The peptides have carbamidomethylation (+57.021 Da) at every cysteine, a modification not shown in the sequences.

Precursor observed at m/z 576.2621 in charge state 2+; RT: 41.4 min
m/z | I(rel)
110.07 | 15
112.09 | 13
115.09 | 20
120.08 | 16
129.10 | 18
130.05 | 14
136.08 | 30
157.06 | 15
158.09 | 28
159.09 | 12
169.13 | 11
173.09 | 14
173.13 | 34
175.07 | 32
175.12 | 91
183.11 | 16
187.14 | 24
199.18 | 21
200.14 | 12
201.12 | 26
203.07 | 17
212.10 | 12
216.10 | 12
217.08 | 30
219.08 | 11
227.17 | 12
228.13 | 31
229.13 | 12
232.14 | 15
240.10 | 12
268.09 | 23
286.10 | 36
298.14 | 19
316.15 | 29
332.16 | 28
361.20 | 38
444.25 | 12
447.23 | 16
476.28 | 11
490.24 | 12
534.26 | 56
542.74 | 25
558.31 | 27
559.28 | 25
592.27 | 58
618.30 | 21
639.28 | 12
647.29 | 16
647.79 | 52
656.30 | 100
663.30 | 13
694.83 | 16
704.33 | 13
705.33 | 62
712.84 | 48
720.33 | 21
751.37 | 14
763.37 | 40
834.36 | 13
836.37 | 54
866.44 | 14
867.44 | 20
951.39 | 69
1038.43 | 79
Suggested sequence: LSDMSQEWR
Estimated confidence: confident
Mods: none
Formula: C48H74N14O17S
Error: +1.7 ppm
Explained intensity: 35%
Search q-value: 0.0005
From protein: FRAS1-related extracellular matrix protein 2 (FREM2, Q5SZK8)
Location: 1036-1044
Species: Homo sapiens
Observed mass: 1150.510 Da
Cleavage: one end was not made by the enzyme
Order not shown by the fragments: none
Labelled peaks: R-NH3 immonium = 112.09 | y1-NH3 = 158.09 | W immonium = 159.09 | a2 = 173.13 | y1 = 175.12 | b2-H2O = 183.11 | b2 = 201.12 | b3-H2O = 298.14 | b3 = 316.15 | y2 = 361.20 | y3 = 490.24 | y4 = 618.30 | y5 = 705.33 | y6 = 836.37 | y7 = 951.39 | y8 = 1038.43

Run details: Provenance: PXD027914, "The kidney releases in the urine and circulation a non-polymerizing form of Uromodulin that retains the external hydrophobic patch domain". The biological source of the sample is Homo sapiens. Sample details: material: urine; method: Orbitrap Exploris 480, FAIMS 3 compensation voltages, 180 min gradient. Protease used: trypsin. Fragmentation used: HCD.